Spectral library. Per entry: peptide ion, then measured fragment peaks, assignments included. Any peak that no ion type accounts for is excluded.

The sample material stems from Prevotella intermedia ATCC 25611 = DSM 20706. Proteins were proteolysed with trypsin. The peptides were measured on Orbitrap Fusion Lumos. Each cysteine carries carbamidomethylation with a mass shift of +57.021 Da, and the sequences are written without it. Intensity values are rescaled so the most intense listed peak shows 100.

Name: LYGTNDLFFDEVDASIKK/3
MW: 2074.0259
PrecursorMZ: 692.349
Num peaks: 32
120.0805 51 immonium F
129.1020 32 y1-H2O
136.0754 94 immonium Y
147.1125 12 y1
193.0970 8 YG-CO internal
201.1227 7 SI internal
221.0923 13 YG internal
230.0770 11 ND internal
249.1597 100 a2
275.2076 14 y2
277.1543 23 b2
331.1260 7 TND internal
343.1619 13 NDL internal
388.1462 23 GTND internal
475.3243 13 y4
546.3610 23 y5
649.8346 12 y11++
661.3885 35 y6
664.2970 8 b6
760.4540 19 y7
777.3698 7 b7
889.4967 20 y8
890.9392 8 y16-H2O++
891.4430 12 y16-H2O++ 13C
899.9462 19 y16++
981.4715 8 y17++
1004.5251 53 y9
1151.5930 83 y10
1280.6503 7 y11-H2O
1298.6610 59 y11
1411.7446 14 y12
1526.7738 9 y13
Estimated confidence: 0.99

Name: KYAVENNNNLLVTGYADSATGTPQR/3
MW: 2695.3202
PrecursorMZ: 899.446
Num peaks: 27
136.0753 40 immonium Y
159.0755 10 TG internal
171.1128 11 AV internal
175.1187 25 y1
322.1393 14 TGY internal
383.2023 18 y3-NH3
400.2300 62 y3
501.2772 16 y4
515.7332 22 b9-NH3++
524.2453 56 b9++
558.2995 35 y5
580.7880 43 b10++
659.3464 58 y6
730.3803 33 y7
817.4173 61 y8
932.4413 87 y9
1003.4793 89 y10
1047.4841 47 b9
1160.5670 42 b10
1166.5431 43 y11
1223.5668 71 y12
1273.6572 29 b11
1324.6106 100 y13
1372.7098 23 b12
1373.7146 28 b12 13C
1423.6747 49 y14
1424.6851 50 y14 13C
Estimated confidence: 0.99

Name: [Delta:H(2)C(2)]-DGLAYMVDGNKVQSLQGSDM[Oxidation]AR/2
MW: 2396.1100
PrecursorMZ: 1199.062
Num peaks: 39
175.1183 8 y1
199.0707 17 b2
284.1598 14 a3
312.1548 58 b3
329.1926 9 y3-CH4SO
383.1919 100 b4
393.1907 13 y3
546.2549 57 b5
588.2728 8 y6-CH4SO
652.2709 14 y6
677.2949 15 b6
700.3392 7 b13-H2O++
716.3306 8 y7-CH4SO
753.8690 8 y14++
780.3286 7 y7
829.4157 7 y8-CH4SO
893.4122 5 y8
916.4460 15 y9-CH4SO
975.9680 6 y18-CH4SO++
980.4443 16 y9
1007.9679 6 y18++
1044.5042 24 y10-CH4SO
1096.5394 8 y21-CH4SO++
1108.5035 21 y10
1128.5409 6 y21++
1143.5728 20 y11-CH4SO
1190.5590 10 b11
1207.5710 15 y11
1289.6172 8 b12
1335.6672 5 y12
1385.7078 5 y13-CH4SO
1442.7308 21 y14-CH4SO
1506.7279 16 y14
1557.7565 22 y15-CH4SO
1621.7544 15 y15
1656.8260 13 y16-CH4SO
1720.8237 9 y16
1787.8640 10 y17-CH4SO
1851.8635 5 y17
Estimated confidence: 0.90

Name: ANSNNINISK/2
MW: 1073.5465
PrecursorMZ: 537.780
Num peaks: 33
84.0810 14 immonium K-NH3
86.0967 11 immonium L/I
87.0556 10 immonium N
129.1029 39 y1-H2O
130.0870 19 y1-NH3
147.1137 46 y1
158.0933 19 a2
169.0618 52 b2-NH3
186.0885 81 b2
200.1407 7 NI-CO internal
202.0836 23 NS internal
216.1358 12 y2-H2O
228.1358 15 NI internal
234.1465 98 y2
256.0948 6 b3-NH3
273.1213 10 b3
316.1276 10 NSN internal
342.1798 11 NNI internal
347.2317 25 y3
429.2127 8 SNNI internal
444.2489 7 y4-NH3
461.2755 74 y4
484.1824 11 b5-NH3
493.2604 13 y9-H2O++
574.3606 38 y5
597.2684 7 b6-NH3
671.3798 7 y6-NH3
688.4045 46 y6
785.4216 7 y7-NH3
802.4481 35 y7
871.4690 7 y8-H2O
872.4562 13 y8-NH3
889.4804 100 y8
Estimated confidence: 0.99